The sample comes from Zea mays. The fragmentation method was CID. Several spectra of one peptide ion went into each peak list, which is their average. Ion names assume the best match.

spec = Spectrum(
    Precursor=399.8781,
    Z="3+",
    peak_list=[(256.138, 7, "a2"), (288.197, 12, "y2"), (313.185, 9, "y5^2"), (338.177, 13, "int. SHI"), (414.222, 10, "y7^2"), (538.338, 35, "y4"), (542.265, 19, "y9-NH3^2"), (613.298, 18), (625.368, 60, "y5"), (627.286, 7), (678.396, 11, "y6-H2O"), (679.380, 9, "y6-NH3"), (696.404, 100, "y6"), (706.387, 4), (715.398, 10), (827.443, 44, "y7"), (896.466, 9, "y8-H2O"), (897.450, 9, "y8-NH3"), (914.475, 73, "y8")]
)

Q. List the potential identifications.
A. PWSMASHILR
Estimated confidence: 99%
Close rivals: none in contention